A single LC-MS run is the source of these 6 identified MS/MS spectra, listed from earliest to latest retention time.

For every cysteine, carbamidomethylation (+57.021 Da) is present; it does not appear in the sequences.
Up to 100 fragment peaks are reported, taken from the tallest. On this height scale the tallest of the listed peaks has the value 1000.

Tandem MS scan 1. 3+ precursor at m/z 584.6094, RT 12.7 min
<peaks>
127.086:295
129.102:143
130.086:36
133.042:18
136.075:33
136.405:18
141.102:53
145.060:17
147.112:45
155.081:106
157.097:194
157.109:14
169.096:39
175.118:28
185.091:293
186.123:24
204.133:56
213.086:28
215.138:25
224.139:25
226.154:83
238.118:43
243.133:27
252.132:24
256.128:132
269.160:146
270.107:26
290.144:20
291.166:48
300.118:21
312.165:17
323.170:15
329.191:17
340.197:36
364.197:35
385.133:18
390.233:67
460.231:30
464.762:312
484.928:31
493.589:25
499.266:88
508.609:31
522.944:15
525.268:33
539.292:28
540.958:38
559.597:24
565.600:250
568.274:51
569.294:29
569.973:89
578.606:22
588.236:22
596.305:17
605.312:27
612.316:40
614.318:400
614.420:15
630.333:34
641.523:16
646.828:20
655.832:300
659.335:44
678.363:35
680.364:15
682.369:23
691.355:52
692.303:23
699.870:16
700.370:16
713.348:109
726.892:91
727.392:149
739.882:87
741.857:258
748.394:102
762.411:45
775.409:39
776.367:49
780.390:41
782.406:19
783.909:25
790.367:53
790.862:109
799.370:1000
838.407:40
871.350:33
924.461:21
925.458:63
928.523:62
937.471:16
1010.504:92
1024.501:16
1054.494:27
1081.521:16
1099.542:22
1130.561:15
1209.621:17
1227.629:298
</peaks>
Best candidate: GPN[Deamidated]GDSGRPGEPGLMGPR
Probability: 90%
Mods: deamidation on N3; Theoretical neutral mass: 1750.8057 Da; Explained intensity: 41%; Protein match: Collagen alpha-2(I) chain (COL1A2, O46392)
Peak identities: 127.086 -> a2, 155.081 -> b2, 157.109 -> y1-H2O, 175.118 -> y1, 270.107 -> b3, 312.165 -> y3-NH3, 329.191 -> y3, 364.197 -> y7(2+), 385.133 -> PN[Deamidated]GD internal, 460.231 -> y4, 565.600 -> y17(3+), 578.606 -> precursor-H2O(3+), 612.316 -> y12(2+), 630.333 -> y6, 646.828 -> y13-H2O(2+), 655.832 -> y13(2+), 713.348 -> y14(2+), 727.392 -> y7, 741.857 -> y15(2+), 790.367 -> y16-H2O(2+), 790.862 -> y16-NH3(2+), 799.370 -> y16(2+), 1010.504 -> y10

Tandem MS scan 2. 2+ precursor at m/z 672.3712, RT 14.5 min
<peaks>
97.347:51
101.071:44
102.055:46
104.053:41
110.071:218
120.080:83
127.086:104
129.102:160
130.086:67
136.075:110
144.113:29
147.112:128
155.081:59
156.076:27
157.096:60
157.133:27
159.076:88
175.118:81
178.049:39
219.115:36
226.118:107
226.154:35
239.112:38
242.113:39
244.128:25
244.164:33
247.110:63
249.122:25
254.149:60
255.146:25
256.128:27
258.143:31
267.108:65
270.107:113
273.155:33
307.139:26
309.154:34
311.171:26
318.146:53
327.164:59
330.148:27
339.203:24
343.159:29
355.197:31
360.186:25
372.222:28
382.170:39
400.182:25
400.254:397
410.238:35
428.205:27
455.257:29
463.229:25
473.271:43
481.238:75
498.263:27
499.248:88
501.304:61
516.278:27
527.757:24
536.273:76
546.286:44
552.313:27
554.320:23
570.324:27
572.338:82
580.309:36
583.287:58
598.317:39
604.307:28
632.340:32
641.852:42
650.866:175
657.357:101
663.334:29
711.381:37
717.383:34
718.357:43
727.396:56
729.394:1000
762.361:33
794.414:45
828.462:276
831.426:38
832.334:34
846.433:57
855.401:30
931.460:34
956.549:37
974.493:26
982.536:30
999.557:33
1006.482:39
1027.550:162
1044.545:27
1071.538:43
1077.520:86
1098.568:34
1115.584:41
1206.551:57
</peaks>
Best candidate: VGSTK[Carbamyl]VPMTPGVK
Probability: 90%
Mods: carbamylation on K5; Theoretical neutral mass: 1342.7279 Da; Explained intensity: 48%; Protein match: Sarcoplasmic/endoplasmic reticulum calcium ATPase 2 (ATP2A2, O46674)
Peak identities: 104.053 -> imm. M, 127.086 -> PG-CO internal, 129.102 -> a2, 130.086 -> y1-NH3, 147.112 -> y1, 155.081 -> PG internal, 157.096 -> b2, 226.118 -> b3-H2O, 244.128 -> b3, 254.149 -> PGV internal, 255.146 -> TK[Carbamyl]-H2O internal, 256.128 -> TPG internal, 273.155 -> TK[Carbamyl] internal, 327.164 -> b4-H2O, 330.148 -> PMT internal, 355.197 -> TPGV internal, 360.186 -> STK[Carbamyl] internal, 372.222 -> TK[Carbamyl]V internal, 400.254 -> y4, 498.263 -> b5-H2O, 499.248 -> b5-NH3, 501.304 -> y5, 516.278 -> b5, 583.287 -> PMTPGV internal, 598.317 -> b6-NH3, 632.340 -> y6, 711.381 -> y7-H2O, 729.394 -> y7, 828.462 -> y8, 982.536 -> y9-NH3, 999.557 -> y9

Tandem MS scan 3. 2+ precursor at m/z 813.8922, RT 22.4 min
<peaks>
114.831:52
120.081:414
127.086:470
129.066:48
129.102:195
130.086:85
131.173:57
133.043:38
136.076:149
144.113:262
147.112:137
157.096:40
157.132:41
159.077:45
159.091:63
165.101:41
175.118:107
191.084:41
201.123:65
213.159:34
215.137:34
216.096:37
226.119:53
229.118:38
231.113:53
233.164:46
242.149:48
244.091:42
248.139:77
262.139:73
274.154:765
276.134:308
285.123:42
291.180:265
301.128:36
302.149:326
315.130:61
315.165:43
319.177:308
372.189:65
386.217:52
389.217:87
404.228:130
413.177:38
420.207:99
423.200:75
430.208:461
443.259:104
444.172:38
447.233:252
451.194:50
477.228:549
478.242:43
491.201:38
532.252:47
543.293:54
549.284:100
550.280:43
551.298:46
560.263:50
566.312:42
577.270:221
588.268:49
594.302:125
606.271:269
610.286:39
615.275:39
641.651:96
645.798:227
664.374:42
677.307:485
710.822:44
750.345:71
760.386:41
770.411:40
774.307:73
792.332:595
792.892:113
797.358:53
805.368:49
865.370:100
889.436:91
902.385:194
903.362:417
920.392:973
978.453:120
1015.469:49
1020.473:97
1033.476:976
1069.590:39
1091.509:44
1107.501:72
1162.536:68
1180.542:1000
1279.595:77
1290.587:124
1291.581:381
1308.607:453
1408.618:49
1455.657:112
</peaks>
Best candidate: K[Carbamyl]FQFIQDAEGTGDK
Probability: 90%
Mods: carbamylation on K1; Theoretical neutral mass: 1625.7686 Da; Explained intensity: 68%
Peak identities: 120.081 -> imm. F, 129.102 -> y1-H2O, 130.086 -> y1-NH3, 144.113 -> a1, 147.112 -> y1, 159.077 -> GT internal, 216.096 -> GTG internal, 242.149 -> IQ internal, 244.091 -> QD internal, 248.139 -> FQ-CO internal, 262.139 -> y2, 276.134 -> FQ internal, 291.180 -> a2, 302.149 -> b2-NH3, 315.130 -> QDA internal, 319.177 -> b2, 389.217 -> QFI internal, 420.207 -> y4, 423.200 -> FQF internal, 430.208 -> b3-NH3, 444.172 -> QDAE internal, 447.233 -> b3, 477.228 -> y5, 577.270 -> b4-NH3, 594.302 -> b4, 606.271 -> y6, 677.307 -> y7, 792.332 -> y8, 805.368 -> precursor-NH3(2+), 902.385 -> y9-H2O, 903.362 -> y9-NH3, 920.392 -> y9, 1015.469 -> y10-H2O, 1033.476 -> y10, 1162.536 -> y11-H2O, 1180.542 -> y11, 1291.581 -> b11-NH3, 1308.607 -> b11, 1455.657 -> y13

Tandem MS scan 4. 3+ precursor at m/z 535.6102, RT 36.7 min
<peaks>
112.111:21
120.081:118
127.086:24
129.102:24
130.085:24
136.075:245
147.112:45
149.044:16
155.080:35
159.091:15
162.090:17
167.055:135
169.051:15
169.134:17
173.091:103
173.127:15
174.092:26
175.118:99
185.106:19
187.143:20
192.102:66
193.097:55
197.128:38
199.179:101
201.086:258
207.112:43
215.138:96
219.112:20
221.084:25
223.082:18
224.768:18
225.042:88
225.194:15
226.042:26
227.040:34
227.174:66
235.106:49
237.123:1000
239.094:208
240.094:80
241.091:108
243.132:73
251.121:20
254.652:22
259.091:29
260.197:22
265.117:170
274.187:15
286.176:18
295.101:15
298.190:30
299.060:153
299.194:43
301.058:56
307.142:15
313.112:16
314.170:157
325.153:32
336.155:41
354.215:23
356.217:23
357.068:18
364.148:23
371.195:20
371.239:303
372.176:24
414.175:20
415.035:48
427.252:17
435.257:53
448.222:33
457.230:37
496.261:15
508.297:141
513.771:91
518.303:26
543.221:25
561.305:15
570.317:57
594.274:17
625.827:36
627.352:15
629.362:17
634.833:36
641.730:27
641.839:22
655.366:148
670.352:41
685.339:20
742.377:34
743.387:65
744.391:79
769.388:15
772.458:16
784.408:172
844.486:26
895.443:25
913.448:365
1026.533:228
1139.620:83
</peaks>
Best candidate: TYAELLEEFHPVR isolated at M+1
Probability: 99%
Mods: none; Theoretical neutral mass: 1602.8042 Da; Explained intensity: 68%; Protein match: NADH dehydrogenase [ubiquinone] 1 subunit C2 (NDUFC2, A0A8C0RQT3)
Peak identities: 120.081 -> imm. F, 136.075 -> imm. Y, 169.134 -> PV-CO internal, 173.091 -> AE-CO internal, 175.118 -> y1, 197.128 -> PV internal, 199.179 -> LL-CO internal, 201.086 -> AE internal, 207.112 -> YA-CO internal, 215.138 -> EL-CO internal, 227.174 -> LL internal, 235.106 -> YA internal, 237.123 -> a2, 243.132 -> EL internal, 254.652 -> y4(2+), 259.091 -> EE internal, 265.117 -> b2, 274.187 -> y2, 314.170 -> AEL internal, 336.155 -> b3, 354.215 -> y3-NH3, 356.217 -> ELL internal, 364.148 -> YAE internal, 371.239 -> y3, 372.176 -> LEE internal, 414.175 -> EFH internal, 427.252 -> AELL internal, 448.222 -> y7-H2O(2+), 457.230 -> y7(2+), 508.297 -> y4, 513.771 -> y8(2+), 543.221 -> EEFH internal, 561.305 -> y9-H2O(2+), 570.317 -> y9(2+), 625.827 -> y10-H2O(2+), 634.833 -> y10(2+), 655.366 -> y5, 670.352 -> y11(2+), 784.408 -> y6, 895.443 -> y7-H2O, 913.448 -> y7, 1026.533 -> y8, 1139.620 -> y9

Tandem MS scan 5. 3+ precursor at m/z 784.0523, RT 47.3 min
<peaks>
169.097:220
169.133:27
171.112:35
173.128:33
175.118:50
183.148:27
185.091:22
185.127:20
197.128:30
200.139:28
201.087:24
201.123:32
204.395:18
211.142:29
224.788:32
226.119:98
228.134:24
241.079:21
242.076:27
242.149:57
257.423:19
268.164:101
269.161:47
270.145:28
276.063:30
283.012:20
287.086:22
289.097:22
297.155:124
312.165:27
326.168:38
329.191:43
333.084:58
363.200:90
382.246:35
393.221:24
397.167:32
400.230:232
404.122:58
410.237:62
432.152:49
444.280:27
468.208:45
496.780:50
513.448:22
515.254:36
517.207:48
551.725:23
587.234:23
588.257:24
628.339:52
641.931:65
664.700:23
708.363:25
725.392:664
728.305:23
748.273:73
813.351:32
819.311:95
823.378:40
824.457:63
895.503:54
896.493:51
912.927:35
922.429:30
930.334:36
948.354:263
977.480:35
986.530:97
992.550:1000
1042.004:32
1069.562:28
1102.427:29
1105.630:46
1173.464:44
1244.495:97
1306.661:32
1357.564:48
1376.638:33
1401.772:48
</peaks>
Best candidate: DCGALCAAEPGAALPAVPLDAPGR isolated at M+1
Probability: 99%
Mods: only the fixed ones; Theoretical neutral mass: 2348.1253 Da; Explained intensity: 78%; Protein match: procollagen-proline 3-dioxygenase (P3H3, A0A8C0TR56)
Peak identities: 169.097 -> PA internal, 169.133 -> VP-CO internal, 171.112 -> AV internal, 175.118 -> y1, 183.148 -> LP-CO internal, 185.127 -> AL internal, 197.128 -> VP internal, 201.087 -> AE internal, 211.142 -> LP internal, 226.119 -> PGA internal, 242.149 -> GAL internal, 268.164 -> PAV internal, 276.063 -> b2, 289.097 -> CGA internal, 297.155 -> PGAA internal, 312.165 -> y3-NH3, 326.168 -> PLD internal, 329.191 -> y3, 333.084 -> b3, 363.200 -> y7(2+), 400.230 -> y4, 404.122 -> b4, 410.237 -> PGAAL internal, 432.152 -> CAAE internal, 496.780 -> y10(2+), 515.254 -> y5, 517.207 -> b5, 628.339 -> y6, 708.363 -> y7-NH3, 725.392 -> y7, 748.273 -> b7, 819.311 -> b8, 824.457 -> y8, 895.503 -> y9, 930.334 -> b9-H2O, 948.354 -> b9, 992.550 -> y10, 1102.427 -> b11, 1105.630 -> y11, 1173.464 -> b12, 1244.495 -> b13, 1401.772 -> y15

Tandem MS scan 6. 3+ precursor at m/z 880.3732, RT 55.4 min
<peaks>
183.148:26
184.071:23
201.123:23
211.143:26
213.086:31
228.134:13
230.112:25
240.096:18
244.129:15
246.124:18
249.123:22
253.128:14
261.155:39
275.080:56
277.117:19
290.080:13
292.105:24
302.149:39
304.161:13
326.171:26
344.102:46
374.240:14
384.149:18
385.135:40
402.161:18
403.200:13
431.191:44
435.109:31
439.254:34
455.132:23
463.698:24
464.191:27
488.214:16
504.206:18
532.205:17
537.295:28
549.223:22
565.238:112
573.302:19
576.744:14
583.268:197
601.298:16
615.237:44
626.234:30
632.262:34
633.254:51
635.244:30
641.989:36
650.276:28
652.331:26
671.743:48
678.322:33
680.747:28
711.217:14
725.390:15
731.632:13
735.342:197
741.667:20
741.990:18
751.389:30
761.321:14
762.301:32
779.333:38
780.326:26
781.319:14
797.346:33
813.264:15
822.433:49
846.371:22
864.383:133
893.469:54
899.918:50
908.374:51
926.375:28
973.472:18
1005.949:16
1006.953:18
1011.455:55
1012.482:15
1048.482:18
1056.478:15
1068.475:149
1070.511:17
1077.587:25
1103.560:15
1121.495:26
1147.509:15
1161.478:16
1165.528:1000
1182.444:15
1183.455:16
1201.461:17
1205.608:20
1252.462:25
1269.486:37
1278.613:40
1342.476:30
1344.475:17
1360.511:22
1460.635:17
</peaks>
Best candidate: QTGDFTFECNCLPGFEGITCER isolated at M+1
Probability: 99%
Mods: only the fixed ones; Theoretical neutral mass: 2637.0934 Da; Explained intensity: 66%
Peak identities: 183.148 -> LP-CO internal, 211.143 -> LP internal, 213.086 -> b2-NH3, 230.112 -> b2, 249.123 -> FT internal, 275.080 -> CN internal, 277.117 -> FE internal, 290.080 -> EC internal, 302.149 -> PGF internal, 304.161 -> y2, 384.149 -> b4-H2O, 385.135 -> b4-NH3, 402.161 -> b4, 431.191 -> PGFE internal, 435.109 -> CNC internal, 464.191 -> y3, 488.214 -> PGFEG internal, 532.205 -> b5-NH3, 549.223 -> b5, 565.238 -> y4, 583.268 -> y10(2+), 601.298 -> PGFEGI internal, 632.262 -> b6-H2O, 633.254 -> b6-NH3, 650.276 -> b6, 678.322 -> y5, 735.342 -> y6, 779.333 -> b7-H2O, 797.346 -> b7, 846.371 -> y7-H2O, 864.383 -> y7, 908.374 -> b8-H2O, 1011.455 -> y8, 1068.475 -> y9, 1147.509 -> y10-H2O, 1165.528 -> y10, 1182.444 -> b10-H2O, 1183.455 -> b10-H2O iso1, 1278.613 -> y11, 1342.476 -> b11-H2O

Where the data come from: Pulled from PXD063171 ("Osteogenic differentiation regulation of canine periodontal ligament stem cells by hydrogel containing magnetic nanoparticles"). The sample derives from Canis lupus lupus. Proteins extracted in urea/TEAB with protease inhibitor (EasyPep kit), reduced with TCEP, alkylated with iodoacetamide, digested 3 h, cleaned up, dried and resuspended in 0.1% formic acid; analysed on a Q Exactive. Conditions of this sample: material: periodontal ligament stem cells. Protein digestion was performed with trypsin. Source instrument: Q Exactive.